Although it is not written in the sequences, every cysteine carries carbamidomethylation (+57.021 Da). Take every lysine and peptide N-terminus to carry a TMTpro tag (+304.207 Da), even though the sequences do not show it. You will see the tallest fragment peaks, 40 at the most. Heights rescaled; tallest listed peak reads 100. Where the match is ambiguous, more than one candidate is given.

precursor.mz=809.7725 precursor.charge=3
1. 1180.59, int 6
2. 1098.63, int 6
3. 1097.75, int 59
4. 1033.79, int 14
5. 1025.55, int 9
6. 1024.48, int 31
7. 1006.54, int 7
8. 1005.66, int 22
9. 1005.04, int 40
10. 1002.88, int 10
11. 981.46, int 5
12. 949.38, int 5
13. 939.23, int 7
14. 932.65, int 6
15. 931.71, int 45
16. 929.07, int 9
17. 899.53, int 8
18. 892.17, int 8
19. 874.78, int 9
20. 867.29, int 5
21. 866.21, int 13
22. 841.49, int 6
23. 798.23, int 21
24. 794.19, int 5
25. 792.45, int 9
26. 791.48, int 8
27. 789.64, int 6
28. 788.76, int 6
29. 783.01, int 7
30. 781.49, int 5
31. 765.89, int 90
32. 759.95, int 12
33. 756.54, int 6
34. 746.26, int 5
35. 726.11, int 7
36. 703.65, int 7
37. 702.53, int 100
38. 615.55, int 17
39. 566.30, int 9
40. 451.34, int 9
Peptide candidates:
- NIFLVAATLRPETMFGQTN (prob. 0.98)
Chemical formula: C103[13C]7H176N26[15N]2O31S
Share of listed intensity explained: 60%
Taxon: Homo sapiens
Cleavage: one end was not made by the enzyme
Fragment assignments: 566.30 -> y5 | 615.55 -> b9-18^2 | 702.53 -> b10^2 | 759.95 -> y14-18^2 | 792.45 -> b4 | 798.23 -> y7 | 866.21 -> b13^2 or y16-18^2 | 874.78 -> y16^2 or b5-17 | 931.71 -> b14^2 | 1005.04 -> y18^2 or b15^2 | 1024.48 -> y9 | 1025.55 -> y9 isotope | 1033.79 -> b16^2 or b7 | 1097.75 -> b17^2 | 1180.59 -> y10

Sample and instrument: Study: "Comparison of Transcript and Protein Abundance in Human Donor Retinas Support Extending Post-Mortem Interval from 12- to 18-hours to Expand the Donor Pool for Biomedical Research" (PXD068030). The sample was taken from Homo sapiens. Recorded for this sample: material: retina (macular punch inferior to fovea); mixed in multiplex: post-mortem interval 12 h and 18 h, 7 donors; fraction: high pH fraction 40% acetonitrile. The protease here was trypsin. The spectra come from Orbitrap Eclipse, and fragmentation was by CID. Fragment m/z values are accurate only to about 0.5.